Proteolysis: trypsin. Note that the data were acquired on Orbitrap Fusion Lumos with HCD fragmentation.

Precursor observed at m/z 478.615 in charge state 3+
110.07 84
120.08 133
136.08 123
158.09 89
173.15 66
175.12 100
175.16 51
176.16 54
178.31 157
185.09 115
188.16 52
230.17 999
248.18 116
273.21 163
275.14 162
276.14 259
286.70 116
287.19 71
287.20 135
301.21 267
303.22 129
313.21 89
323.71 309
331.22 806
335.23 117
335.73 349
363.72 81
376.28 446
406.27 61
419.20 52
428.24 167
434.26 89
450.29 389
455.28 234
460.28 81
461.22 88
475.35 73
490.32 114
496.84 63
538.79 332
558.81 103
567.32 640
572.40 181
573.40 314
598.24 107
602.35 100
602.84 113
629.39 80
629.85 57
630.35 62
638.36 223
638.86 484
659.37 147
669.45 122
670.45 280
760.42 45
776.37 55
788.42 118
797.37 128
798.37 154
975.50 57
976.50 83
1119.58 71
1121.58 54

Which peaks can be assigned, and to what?
- F immonium, 120.08
- cleaved tag, 230.17
- a1, 273.21
- b1, 301.21
- y3++, 323.71
- y1, 376.28
- b3, 455.28
- y8-NH3++, 558.81
- y8++, 567.32
- b4, 602.35
- y3-NH3, 629.39
- b5, 659.37
- a6, 760.42
- b6, 788.42

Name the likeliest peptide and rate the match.
(tmt)-APGFGENRK(tmt)
How sure: 99%

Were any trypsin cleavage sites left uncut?
The sequence shows 1: after R8.

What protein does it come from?
Chaperonin CPN60, mitochondrial (CPN60, P29197), residues 308 to 316 (not unique: other genes encoding it, 5).